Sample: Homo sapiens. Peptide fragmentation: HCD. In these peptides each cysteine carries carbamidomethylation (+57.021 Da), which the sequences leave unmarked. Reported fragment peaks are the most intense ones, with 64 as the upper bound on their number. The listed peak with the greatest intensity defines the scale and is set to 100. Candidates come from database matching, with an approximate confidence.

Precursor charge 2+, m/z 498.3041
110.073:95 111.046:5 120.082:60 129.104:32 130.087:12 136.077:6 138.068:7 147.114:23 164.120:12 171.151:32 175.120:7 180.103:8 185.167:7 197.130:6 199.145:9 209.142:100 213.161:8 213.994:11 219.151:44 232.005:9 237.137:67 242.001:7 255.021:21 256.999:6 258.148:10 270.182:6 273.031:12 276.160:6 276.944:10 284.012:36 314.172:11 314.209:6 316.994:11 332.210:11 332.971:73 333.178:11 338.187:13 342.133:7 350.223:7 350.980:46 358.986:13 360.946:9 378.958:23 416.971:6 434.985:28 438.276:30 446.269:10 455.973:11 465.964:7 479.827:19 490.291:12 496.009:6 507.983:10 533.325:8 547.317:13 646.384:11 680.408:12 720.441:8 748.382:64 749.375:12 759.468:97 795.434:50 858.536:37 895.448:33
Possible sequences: {"HVLLTREK": "95%"}
Modifications: none
Chemical formula: C44H78N14O12
Calculated mass: 994.5924 Da
Precursor error: +1.3 ppm
Explained intensity: 37%
Bonds covered: 5 of 7
Measured neutral mass: 994.594 Da
Fragment ions: imm. H 110.073; y1-H2O 129.104; y1-NH3 130.087; y1 147.114; a2 209.142; b2 237.137; y2-H2O 258.148; y2 276.160; b3-H2O 332.210; b3 350.223; y5 646.384; b6 720.441; y6 759.468; y7 858.536